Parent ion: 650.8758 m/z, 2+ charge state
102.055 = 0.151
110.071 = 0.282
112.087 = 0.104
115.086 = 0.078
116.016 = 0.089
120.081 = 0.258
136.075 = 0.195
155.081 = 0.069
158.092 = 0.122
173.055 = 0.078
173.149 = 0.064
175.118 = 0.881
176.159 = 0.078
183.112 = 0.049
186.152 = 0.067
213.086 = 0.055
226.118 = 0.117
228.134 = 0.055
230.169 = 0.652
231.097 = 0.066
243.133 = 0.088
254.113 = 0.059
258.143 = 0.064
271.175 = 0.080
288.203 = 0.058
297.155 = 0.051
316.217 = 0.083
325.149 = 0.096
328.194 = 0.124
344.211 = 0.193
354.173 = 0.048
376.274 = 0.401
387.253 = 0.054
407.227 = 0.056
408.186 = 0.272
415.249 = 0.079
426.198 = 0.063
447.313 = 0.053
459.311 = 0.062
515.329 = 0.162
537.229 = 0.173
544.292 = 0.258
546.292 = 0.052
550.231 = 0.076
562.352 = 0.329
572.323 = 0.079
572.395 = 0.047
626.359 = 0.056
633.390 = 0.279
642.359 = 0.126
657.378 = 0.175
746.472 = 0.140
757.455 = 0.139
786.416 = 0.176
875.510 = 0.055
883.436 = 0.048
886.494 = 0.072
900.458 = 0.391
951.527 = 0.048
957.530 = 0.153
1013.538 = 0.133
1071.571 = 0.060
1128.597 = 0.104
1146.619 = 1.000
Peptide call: (tmt)-NAELENLIR - 0.99
Mods: a TMT 6/10/11-plex tag on the N-terminus
Molecular formula: C53[13C]4H98N15[15N]O18
Monoisotopic mass: 1299.7350 Da
Intensity explained: 44%
Bonds covered: 8 of 8
Precursor neutral mass: 1299.737 Da
Order taken from the database: none
Identified fragments: 175.118 is y1, 288.203 is y2, 515.329 is y4, 757.455 is y6, 886.494 is y7, 957.530 is y8, 344.211 is b1, 415.249 is b2, 544.292 is b3, 657.378 is b4, 786.416 is b5, 900.458 is b6, 1013.538 is b7, 158.092 is y1-NH3, 271.175 is y2-NH3, 626.359 is y5-H2O, 883.436 is b6-NH3, 316.217 is a1, 387.253 is a2, 642.359 is precursor-NH3²⁺, 102.055 is immonium E, 112.087 is immonium R-NH3, 230.169 is cleaved tag

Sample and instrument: Sample origin: Nematostella vectensis. Sample conditions: material: decellularized mesoglea (extracellular matrix). Digest: trypsin. The mass spectrometer was Q Exactive.